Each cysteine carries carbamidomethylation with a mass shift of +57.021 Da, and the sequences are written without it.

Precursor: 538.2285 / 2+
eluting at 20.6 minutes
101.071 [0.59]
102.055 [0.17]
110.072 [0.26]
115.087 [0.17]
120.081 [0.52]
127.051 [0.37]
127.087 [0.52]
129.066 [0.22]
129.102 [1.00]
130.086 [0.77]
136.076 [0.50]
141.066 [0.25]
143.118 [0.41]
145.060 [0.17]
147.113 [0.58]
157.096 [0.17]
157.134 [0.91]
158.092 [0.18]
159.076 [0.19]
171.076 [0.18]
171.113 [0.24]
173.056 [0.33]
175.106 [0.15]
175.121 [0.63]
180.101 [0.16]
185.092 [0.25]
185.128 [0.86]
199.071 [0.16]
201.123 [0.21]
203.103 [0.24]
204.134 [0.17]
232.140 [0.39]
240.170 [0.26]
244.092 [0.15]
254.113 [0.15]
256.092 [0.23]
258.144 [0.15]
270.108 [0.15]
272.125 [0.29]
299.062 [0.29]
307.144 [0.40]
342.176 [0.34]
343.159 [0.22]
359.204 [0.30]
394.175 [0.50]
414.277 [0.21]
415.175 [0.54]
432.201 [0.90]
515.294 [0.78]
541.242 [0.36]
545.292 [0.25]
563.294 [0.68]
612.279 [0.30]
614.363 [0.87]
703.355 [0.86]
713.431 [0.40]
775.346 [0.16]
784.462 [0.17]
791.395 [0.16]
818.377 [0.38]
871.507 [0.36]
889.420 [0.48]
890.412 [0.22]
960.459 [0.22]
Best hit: GDQYAFSCK
Posterior probability: 99%
Modified residues: only the fixed ones; Theoretical neutral mass: 1074.4440 Da; Precursor mass error: -1.5 ppm; Backbone bonds with an ion: 7 of 8; Protein: Coronin (PTTT1_LOCUS38419, A0A8J9SC02); Location: 174-182; Taxon: Phaeodactylum tricornutum; Observed mass: 1074.442 Da
Peak identities:
101.071 [0.59] = imm(Q)
102.055 [0.17] = none
110.072 [0.26] = none
115.087 [0.17] = none
120.081 [0.52] = imm(F)
127.051 [0.37] = none
127.087 [0.52] = none
129.066 [0.22] = none
129.102 [1.00] = y_1-H2O
130.086 [0.77] = y_1-NH3
136.076 [0.50] = imm(Y)
141.066 [0.25] = none
143.118 [0.41] = none
145.060 [0.17] = a_2
147.113 [0.58] = y_1
157.096 [0.17] = none
157.134 [0.91] = none
158.092 [0.18] = none
159.076 [0.19] = none
171.076 [0.18] = none
171.113 [0.24] = none
173.056 [0.33] = b_2
175.106 [0.15] = none
175.121 [0.63] = none
180.101 [0.16] = none
185.092 [0.25] = none
185.128 [0.86] = none
199.071 [0.16] = none
201.123 [0.21] = none
203.103 [0.24] = none
204.134 [0.17] = none
232.140 [0.39] = none
240.170 [0.26] = none
244.092 [0.15] = none
254.113 [0.15] = none
256.092 [0.23] = none
258.144 [0.15] = none
270.108 [0.15] = none
272.125 [0.29] = none
299.062 [0.29] = none
307.144 [0.40] = y_2
342.176 [0.34] = none
343.159 [0.22] = none
359.204 [0.30] = none
394.175 [0.50] = y_3
414.277 [0.21] = none
415.175 [0.54] = none
432.201 [0.90] = none
515.294 [0.78] = none
541.242 [0.36] = y_4
545.292 [0.25] = none
563.294 [0.68] = none
612.279 [0.30] = y_5
614.363 [0.87] = none
703.355 [0.86] = none
713.431 [0.40] = none
775.346 [0.16] = y_6
784.462 [0.17] = none
791.395 [0.16] = none
818.377 [0.38] = none
871.507 [0.36] = none
889.420 [0.48] = none
890.412 [0.22] = none
960.459 [0.22] = none

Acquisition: The sample comes from Phaeodactylum tricornutum. Conditions of this sample: strain: Pt1 CCMP2561; material: cells; time: 7 days. Cleaved with trypsin. The peptide ions were fragmented by HCD; the mass spectrometer was Q Exactive HF.